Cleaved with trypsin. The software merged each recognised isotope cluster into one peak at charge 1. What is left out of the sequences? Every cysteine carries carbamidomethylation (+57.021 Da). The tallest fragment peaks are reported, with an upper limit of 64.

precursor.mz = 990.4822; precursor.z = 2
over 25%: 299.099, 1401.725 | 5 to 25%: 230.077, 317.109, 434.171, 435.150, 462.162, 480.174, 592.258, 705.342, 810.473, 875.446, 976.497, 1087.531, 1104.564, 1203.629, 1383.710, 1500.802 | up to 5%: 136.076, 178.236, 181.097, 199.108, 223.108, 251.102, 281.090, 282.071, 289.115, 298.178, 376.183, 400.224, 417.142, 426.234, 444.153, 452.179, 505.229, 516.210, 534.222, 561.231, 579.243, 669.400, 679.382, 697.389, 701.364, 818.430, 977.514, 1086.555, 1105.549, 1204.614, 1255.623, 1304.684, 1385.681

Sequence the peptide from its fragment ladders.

The precursor appears at m/z 990.4822 with charge 2+; its neutral mass is 1978.950 Da.

From a start of water plus a proton (19.018), the y ions read from the C-terminal end:
y ion 376.183: +357.165 = residues not identified by this step
y ion 505.229: +129.046 = E
y ion 592.258: +87.029 = S
y ion 705.342: +113.084 = L/I
y ion 818.430: +113.088 = L/I
y ion 875.446: +57.016 = G
y ion 976.497: +101.051 = T
y ion 1104.564: +128.067 = Q
y ion 1203.629: +99.065 = V
y ion 1304.684: +101.055 = T
y ion 1401.725: +97.041 = P
y ion 1500.802: +99.077 = V
Delta (MH+ - last y): 479.16 = residues not identified by this step

b series, N-terminal residue first, counted from a proton (1.007):
b2 230.077: +229.070 = possibly D + N
b3 317.109: +87.032 = S
b4 480.174: +163.065 = Y
b5 579.243: +99.069 = V

These singly charged ions give only part of the sequence: <229.070>SYVPTVQTGLLSE<357.165>. Read L as L or I.

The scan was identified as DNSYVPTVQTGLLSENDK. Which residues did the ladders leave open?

229.070: DN, 229.070 by calculation
357.165: NDK, 357.165 by calculation
The whole peptide comes to 1978.948 Da, against 1978.950 measured.

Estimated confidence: 99%
Fragment ions: 376.183 (y3), 505.229 (y4), 592.258 (y5), 705.342 (y6), 818.430 (y7), 875.446 (y8), 976.497 (y9), 1104.564 (y10), 1203.629 (y11), 1304.684 (y12), 1401.725 (y13), 701.364 (y13^2), 1500.802 (y14), 230.077 (b2), 317.109 (b3), 480.174 (b4), 579.243 (b5), 1086.555 (y10-H2O), 1087.531 (y10-NH3), 1383.710 (y13-H2O), 299.099 (b3-H2O), 462.162 (b4-H2O), 561.231 (b5-H2O), 289.115 (a3), 452.179 (a4), 181.097 (int(PT-H2O)), 199.108 (int(PT)), 223.108 (int(SY-CO)), 251.102 (int(SY)), 298.178 (int(VPT)), 426.234 (int(PTVQ)), 136.076 (imm Y)